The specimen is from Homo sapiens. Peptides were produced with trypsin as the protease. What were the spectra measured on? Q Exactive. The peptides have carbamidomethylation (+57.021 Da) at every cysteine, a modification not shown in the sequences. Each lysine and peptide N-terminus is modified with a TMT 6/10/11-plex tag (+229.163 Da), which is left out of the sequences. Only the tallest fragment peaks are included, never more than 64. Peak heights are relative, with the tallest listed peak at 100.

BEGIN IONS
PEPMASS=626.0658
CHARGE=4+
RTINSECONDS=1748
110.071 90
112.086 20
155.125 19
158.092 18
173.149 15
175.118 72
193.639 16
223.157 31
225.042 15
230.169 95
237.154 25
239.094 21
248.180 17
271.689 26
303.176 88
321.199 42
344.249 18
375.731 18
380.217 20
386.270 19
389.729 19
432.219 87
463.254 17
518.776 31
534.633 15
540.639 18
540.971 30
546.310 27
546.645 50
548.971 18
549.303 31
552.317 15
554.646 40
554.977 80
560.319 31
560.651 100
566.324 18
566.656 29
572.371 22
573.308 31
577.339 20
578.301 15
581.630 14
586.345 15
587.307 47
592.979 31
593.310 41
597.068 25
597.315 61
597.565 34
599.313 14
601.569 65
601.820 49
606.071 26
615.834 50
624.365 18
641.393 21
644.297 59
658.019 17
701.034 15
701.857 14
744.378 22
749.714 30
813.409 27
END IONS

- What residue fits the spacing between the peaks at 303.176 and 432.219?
  A residue mass of 129.043, that of glutamate (E), matches the observed gap of 129.043.

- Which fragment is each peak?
  175.118: y1 | 303.176: y2 | 432.219: y3 | 644.297: y5 | 615.834: y8++ | 813.409: y12++ | 386.270: b1 | 193.639: b1++ | 237.154: b2++ | 572.371: b3 | 158.092: y1-NH3 | 641.393: b4-H3PO4 | 321.199: b4-H3PO4++ | 389.729: b5-H3PO4++ | 518.776: b8-H3PO4++ | 587.307: b9-H3PO4++ | 701.857: b11-H3PO4++ | 601.569: precursor-H3PO4++++ | 110.071: immonium H | 112.086: immonium R-NH3 | 230.169: whole tag | 601.820: precursor-H3PO4++++ M+1

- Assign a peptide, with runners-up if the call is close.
  RSVS(+79.97)HGSNHTQKPDEQR (almost certain, 98%)

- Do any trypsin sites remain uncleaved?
  Missed cleavage count: 1; located after R1.

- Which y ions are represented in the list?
  y1, y2, y3, y5, y8 and y12.

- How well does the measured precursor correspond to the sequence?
  m/z calculated: 626.0657. Resulting error: +0.1 ppm.

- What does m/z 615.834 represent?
  m/z 615.834 is assigned as y8++, that is, the last 8 residues (TQKPDEQR), charge 2+.